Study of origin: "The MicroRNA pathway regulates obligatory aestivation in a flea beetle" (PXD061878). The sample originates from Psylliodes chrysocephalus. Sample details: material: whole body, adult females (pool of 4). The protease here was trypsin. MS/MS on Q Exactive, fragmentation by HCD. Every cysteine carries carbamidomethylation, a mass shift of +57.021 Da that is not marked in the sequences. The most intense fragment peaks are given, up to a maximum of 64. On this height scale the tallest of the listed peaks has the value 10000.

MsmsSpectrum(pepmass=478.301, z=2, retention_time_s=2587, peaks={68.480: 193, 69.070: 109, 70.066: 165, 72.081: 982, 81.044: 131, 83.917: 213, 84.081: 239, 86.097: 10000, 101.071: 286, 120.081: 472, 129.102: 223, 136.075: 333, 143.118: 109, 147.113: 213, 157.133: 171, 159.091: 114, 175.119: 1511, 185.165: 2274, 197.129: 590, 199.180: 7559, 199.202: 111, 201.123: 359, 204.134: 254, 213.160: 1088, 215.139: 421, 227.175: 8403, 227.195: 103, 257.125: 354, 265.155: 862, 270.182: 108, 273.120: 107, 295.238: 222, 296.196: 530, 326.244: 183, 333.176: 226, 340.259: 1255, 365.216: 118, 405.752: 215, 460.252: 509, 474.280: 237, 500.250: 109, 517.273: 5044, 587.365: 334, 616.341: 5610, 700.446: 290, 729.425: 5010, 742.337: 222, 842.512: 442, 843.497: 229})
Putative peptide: ILIVGGLDR
Estimated probability: 99%
Modifications: none
Chemical formula: C43H78N12O12
Monoisotopic mass: 954.5862 Da
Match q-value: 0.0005
Species: Psylliodes chrysocephalus
Peak annotations:
72.081 immonium V
86.097 immonium L/I
175.119 y1
185.165 IV-CO internal
199.180 a2
213.160 IV internal
227.175 b2
270.182 IVG internal
273.120 y2-NH3
326.244 LIV internal
340.259 b3
365.216 y7++
460.252 y4
500.250 y5-NH3
517.273 y5
616.341 y6
729.425 y7
842.512 y8